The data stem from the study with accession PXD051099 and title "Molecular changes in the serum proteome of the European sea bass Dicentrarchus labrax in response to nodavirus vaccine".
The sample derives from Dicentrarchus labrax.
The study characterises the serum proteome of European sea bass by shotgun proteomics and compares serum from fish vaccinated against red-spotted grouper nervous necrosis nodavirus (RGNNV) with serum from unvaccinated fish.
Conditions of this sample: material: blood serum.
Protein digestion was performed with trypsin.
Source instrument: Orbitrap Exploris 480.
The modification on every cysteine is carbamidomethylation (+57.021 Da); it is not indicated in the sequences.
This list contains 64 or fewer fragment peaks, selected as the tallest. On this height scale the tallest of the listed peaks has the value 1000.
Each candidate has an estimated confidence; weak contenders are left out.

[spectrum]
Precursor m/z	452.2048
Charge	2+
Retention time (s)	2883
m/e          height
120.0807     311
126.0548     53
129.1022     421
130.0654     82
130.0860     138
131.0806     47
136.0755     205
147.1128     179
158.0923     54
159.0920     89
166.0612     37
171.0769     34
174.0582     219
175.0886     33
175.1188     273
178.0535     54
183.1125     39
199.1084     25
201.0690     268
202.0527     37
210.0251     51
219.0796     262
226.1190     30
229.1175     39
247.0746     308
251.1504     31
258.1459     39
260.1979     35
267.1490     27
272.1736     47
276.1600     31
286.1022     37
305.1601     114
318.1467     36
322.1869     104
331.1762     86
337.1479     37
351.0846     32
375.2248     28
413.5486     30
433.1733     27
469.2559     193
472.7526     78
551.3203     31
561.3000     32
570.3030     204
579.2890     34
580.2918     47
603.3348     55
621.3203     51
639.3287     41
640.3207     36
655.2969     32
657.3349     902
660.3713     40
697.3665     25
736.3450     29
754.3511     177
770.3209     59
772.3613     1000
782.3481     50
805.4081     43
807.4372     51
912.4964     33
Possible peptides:
* MDSTFFR | very strong
Elemental formula: C40H58N10O12S
Explained intensity: 54%
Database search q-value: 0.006
From protein: Complement component 6, duplicate 2 (LOC127370008, A0A8C4NZE6)
Taxon: Dicentrarchus labrax
Observed mass: 902.395 Da
Order taken from the database: none
Matched peaks: 772.3613 y6; 657.3349 y5; 120.0807 immonium F; 247.0746 b2; 175.1188 y1; 219.0796 a2; 570.3030 y4; 469.2559 y3; 754.3511 y6-H2O; 305.1601 y2-NH3; 322.1869 y2; 158.0923 y1-NH3; 639.3287 y5-H2O